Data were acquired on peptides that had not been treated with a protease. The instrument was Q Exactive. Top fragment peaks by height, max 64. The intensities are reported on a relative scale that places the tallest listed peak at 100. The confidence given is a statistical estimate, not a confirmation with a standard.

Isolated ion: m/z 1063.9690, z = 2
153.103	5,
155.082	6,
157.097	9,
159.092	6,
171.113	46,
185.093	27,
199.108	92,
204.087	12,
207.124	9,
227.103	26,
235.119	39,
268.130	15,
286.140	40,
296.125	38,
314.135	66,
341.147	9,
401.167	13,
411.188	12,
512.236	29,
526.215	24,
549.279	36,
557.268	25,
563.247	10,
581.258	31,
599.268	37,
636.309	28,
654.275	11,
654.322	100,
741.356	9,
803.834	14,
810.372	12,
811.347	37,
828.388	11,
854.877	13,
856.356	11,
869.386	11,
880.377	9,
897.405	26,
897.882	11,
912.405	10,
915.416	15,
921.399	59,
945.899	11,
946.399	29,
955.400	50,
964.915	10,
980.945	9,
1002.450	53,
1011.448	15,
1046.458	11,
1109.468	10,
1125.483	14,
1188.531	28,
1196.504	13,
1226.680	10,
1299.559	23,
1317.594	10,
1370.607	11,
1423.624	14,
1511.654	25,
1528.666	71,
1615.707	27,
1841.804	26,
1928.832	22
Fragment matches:
ion	m/z
internal-PS-28	157.10
immonium W	159.09
a2	171.11
internal-PS	185.09
b2	199.11
internal-PH-28	207.12
internal-PE	227.10
internal-PH	235.12
b3-18	268.13
b3	286.14
internal-SPE-18	296.13
internal-SPE	314.14
internal-PDQ	341.15
internal-SPES	401.17
internal-PSPE	411.19
b5	512.24
internal-PESPD	526.22
internal-PHSNI	549.28
y5	557.27
b6-18	581.26
b6	599.27
y6-18	636.31
internal-PESPDQ	654.28
y6	654.32
y7	741.36
y8-18	810.37
b8	811.35
y8	828.39
y9-18	897.41
b17^2	897.88
y17-18^2	912.41
y9	915.42
y17^2	921.40
b18-18^2	945.90
b18-17^2	946.40
y18^2	964.92
y10	1002.45
b19^2	1011.45
b10	1125.48
y11	1188.53
b12	1299.56
y14-17	1511.65
y14	1528.67
y15	1615.71
y17	1841.80
y18	1928.83
Assignment: TPSPESPDQWSSSSPHSNIS (99%)
Modified residues: none
Molecular formula: C89H131N25O36
Precursor error: +2.2 ppm
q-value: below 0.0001
Protein match: Neurogenic locus notch homolog protein 1 (Notch1, Q01705)
Taxon: Mus musculus
Neutral mass: 2125.923 Da